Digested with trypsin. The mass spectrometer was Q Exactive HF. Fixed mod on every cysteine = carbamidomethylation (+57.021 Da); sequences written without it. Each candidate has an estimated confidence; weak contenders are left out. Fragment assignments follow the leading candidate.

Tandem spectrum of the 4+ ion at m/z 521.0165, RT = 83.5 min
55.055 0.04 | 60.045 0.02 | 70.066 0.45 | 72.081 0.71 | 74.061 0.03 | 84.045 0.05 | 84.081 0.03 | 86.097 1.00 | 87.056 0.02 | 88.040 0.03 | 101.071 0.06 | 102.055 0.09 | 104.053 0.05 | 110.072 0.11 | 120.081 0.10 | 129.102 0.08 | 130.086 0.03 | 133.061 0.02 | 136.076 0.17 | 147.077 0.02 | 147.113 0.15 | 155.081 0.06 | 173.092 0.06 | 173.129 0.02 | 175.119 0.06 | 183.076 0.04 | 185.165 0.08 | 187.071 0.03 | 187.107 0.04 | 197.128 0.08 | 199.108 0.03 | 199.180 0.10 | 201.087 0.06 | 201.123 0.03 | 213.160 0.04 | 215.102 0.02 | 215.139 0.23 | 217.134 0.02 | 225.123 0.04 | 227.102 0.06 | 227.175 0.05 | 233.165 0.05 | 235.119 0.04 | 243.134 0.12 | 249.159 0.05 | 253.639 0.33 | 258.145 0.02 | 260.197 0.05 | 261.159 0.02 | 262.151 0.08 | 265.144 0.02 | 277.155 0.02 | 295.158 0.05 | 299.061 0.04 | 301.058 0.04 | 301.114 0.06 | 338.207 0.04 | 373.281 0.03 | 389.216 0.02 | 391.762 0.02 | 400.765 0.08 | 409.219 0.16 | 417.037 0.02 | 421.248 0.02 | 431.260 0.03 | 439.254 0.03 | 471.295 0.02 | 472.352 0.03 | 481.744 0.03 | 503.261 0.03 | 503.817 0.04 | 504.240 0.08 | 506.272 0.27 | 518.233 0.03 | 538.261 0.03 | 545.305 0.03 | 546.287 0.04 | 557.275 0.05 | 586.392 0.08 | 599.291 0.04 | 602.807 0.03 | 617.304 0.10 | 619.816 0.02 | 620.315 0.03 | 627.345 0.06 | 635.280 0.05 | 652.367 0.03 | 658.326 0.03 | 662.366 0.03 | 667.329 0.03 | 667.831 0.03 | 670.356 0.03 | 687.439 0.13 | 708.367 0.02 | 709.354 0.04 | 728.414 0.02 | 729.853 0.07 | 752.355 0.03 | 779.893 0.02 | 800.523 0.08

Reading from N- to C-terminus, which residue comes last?
The residue is arginine (R).

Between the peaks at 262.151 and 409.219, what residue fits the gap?
Gap of 147.068 observed, consistent with residue mass 147.068 for phenylalanine (F).

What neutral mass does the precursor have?
2080.037 Da, where the mass equals 4 times (m/z − 1.00728).

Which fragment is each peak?
y1 +R = 175.119 | y2 +S = 262.151 | y3 +F = 409.219 | y4 +P = 506.272 | y4++ = 253.639 | y6 +GV = 662.366 | y8++ +HY = 481.744 | y10++ +LE = 602.807 | y11++ +E = 667.329 | b2 +EA = 201.087 | y11-H2O++ = 658.326 | b2-H2O = 183.076 | b5-H2O = 518.233 | b6-H2O = 617.304 | b11-H2O++ = 619.816 | b13-H2O++ = 729.853 | a1 = 102.055 | a2 = 173.092 | int(TV-CO) = 173.129 | int(VI-CO) = 185.165 | int(VP) = 197.128 | int(TV) = 201.123 | int(VI) = 213.160 | int(PH) = 235.119 | S immonium = 60.045 | P immonium = 70.066 | V immonium = 72.081 | T immonium = 74.061 | E-H2O immonium = 84.045 | L/I immonium = 86.097 | H immonium = 110.072 | F immonium = 120.081 | Y immonium = 136.076 | b11-H2O++ iso1 = 620.315 | y11++ iso1 = 667.831

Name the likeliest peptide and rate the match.
  EAPHTVIELEHYGVPFSR (99%)
Probable co-eluting peptide: EILTNVILK, charge 2, m/z 521.83; its peaks: y1 = 147.113 | b2 = 243.134 | y2 = 260.197 | y3 = 373.281 | y4 = 472.352 | y5 = 586.392 | y6 = 687.439 | y7 = 800.523